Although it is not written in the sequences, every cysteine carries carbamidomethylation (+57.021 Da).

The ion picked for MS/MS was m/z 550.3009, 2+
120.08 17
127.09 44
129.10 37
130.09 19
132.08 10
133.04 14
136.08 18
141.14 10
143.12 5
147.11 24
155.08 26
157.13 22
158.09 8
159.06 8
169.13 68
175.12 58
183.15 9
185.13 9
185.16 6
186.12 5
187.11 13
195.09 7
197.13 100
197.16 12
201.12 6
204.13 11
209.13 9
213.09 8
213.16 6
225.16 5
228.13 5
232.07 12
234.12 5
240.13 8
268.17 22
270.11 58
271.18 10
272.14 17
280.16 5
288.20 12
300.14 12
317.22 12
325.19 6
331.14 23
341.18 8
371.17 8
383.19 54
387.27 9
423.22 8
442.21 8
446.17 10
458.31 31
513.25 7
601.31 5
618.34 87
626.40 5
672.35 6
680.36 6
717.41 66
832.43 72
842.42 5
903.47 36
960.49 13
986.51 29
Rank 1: (+26.02)-LGADVCAVLR [0.85]
Modifications: an acetaldehyde adduct on the N-terminus
Monoisotopic mass: 1098.5856 Da
Mass error: +1.5 ppm
Intensity explained: 57%
Bond coverage: 9 of 9
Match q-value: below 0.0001
Taxon: Homo sapiens
Peak labels: 133.04 is imm. C(cam); 158.09 is y1-NH3+; 169.13 is a2+; 175.12 is y1+; 185.16 is int(VL-CO); 197.13 is b2+; 213.16 is int(VL); 232.07 is int(CA); 268.17 is b3+; 271.18 is y2-NH3+; 288.20 is y2+; 331.14 is int(VCA); 383.19 is b4+; 387.27 is y3+; 446.17 is int(ADVC); 458.31 is y4+; 601.31 is y5-NH3+; 618.34 is y5+; 717.41 is y6+; 832.43 is y7+; 903.47 is y8+; 960.49 is y9+

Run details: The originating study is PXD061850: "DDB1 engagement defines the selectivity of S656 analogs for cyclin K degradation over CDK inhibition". Origin (species): Homo sapiens. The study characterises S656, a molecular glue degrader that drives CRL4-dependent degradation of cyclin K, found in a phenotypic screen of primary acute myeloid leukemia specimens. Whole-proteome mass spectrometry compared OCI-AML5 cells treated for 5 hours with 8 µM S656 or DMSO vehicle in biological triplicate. Sample details: strain: OCI-AML5; material: cells. The digest was prepared with trypsin. The mass spectrometer used was Q Exactive HF, with HCD as the fragmentation method.